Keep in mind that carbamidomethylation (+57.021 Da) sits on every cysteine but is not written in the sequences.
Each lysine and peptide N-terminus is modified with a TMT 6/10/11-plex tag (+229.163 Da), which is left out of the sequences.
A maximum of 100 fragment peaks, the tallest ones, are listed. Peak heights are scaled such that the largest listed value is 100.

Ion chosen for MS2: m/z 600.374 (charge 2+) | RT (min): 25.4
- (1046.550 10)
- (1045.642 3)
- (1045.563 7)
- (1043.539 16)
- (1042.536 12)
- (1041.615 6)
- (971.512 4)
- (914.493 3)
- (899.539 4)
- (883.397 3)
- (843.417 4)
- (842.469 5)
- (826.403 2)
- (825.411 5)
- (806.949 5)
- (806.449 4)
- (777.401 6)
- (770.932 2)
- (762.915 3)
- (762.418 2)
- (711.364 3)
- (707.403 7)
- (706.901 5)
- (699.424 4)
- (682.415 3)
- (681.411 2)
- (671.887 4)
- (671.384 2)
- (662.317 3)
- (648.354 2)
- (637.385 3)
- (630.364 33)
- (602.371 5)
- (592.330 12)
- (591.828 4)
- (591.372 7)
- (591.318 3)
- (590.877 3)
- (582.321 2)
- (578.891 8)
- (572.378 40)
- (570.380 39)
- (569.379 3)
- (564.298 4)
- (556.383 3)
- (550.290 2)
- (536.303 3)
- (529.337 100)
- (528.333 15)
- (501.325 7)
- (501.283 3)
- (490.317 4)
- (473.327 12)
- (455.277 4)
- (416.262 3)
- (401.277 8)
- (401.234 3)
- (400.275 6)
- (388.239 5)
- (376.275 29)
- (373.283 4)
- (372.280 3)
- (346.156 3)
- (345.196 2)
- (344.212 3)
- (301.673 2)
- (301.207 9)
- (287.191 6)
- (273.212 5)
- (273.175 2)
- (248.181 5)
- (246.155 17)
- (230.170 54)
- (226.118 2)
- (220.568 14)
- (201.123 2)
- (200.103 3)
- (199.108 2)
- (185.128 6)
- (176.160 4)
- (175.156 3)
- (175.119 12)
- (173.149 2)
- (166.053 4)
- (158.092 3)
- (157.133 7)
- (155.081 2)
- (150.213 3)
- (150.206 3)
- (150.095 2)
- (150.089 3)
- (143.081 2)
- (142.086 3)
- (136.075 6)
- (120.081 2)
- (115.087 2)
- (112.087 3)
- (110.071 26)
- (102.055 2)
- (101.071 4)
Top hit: ASLEPPK
Match confidence: 99%
Mods: only the fixed ones
Monoisotopic mass: 1198.7327 Da
Explained intensity: 29%
Bonds covered: 6 of 6
Protein: Arginine--tRNA ligase (argS, A0ABX6NAA8)
Ion assignments:
  230.170 intact tag
  570.380 y3
  630.364 b4
  376.275 y1
  473.327 y2
  301.207 b1
  591.372 prec-H2O²⁺
  501.325 b3
  388.239 b2
  602.371 a4
  273.212 a1
  699.424 y4
  899.539 y6
  681.411 y4-H2O
  102.055 immonium E

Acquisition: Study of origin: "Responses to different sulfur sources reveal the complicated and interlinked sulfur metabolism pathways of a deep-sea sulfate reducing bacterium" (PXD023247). Sample source (organism): Oceanidesulfovibrio marinus. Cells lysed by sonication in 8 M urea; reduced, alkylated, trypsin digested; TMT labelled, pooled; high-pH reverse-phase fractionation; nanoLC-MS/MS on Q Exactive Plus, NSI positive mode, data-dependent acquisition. The sample: run type: fraction series; strain: CS1; material: cells. The protease here was trypsin. Precursors were fragmented using HCD; instrument: Q Exactive Plus.